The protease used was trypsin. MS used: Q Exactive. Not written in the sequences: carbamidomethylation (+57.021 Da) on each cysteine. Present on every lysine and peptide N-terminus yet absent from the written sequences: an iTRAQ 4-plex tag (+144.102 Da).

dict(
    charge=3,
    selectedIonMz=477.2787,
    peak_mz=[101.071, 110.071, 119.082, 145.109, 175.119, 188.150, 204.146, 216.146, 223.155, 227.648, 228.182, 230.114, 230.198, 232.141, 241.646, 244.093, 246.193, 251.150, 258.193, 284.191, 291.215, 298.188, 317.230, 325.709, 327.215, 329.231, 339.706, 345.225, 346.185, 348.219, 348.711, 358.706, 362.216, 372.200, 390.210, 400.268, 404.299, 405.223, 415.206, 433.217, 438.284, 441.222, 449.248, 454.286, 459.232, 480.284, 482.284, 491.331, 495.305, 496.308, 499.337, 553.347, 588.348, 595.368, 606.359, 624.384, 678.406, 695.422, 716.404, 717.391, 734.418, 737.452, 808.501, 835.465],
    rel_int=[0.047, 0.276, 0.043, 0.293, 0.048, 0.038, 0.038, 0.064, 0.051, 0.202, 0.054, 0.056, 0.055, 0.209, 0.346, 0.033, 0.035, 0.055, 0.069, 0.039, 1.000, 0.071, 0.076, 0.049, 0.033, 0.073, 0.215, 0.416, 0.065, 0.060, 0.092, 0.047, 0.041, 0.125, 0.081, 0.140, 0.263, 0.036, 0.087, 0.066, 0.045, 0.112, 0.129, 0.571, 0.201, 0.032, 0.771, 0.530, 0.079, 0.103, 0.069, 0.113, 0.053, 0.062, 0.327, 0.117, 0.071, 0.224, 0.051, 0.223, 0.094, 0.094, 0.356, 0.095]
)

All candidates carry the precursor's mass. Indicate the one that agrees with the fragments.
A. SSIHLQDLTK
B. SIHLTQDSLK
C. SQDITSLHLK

Option: B; peptide: SIHLTQDSLK. The matched b and y ions number 2 for A, 13 for B and 3 for C.

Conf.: 99%
Labelled peaks: [(291.215, "y1 +K"), (404.299, "y2 +L"), (491.331, "y3 +S"), (606.359, "y4 +D"), (734.418, "y5 +Q"), (835.465, "y6 +T"), (232.141, "b1 +S"), (345.225, "b2 +I"), (482.284, "b3 +H"), (241.646, "b3++"), (595.368, "b4 +L"), (298.188, "b4++"), (348.711, "b5++ +T"), (588.348, "y4-H2O"), (716.404, "y5-H2O"), (717.391, "y5-NH3"), (358.706, "y5-H2O++"), (327.215, "b2-H2O"), (678.406, "b5-H2O"), (339.706, "b5-H2O++"), (204.146, "a1"), (317.230, "a2"), (454.286, "a3"), (223.155, "internal IH-CO"), (230.114, "internal TQ"), (244.093, "internal QD"), (251.150, "internal IH"), (101.071, "Q immonium"), (110.071, "H immonium"), (145.109, "intact tag")]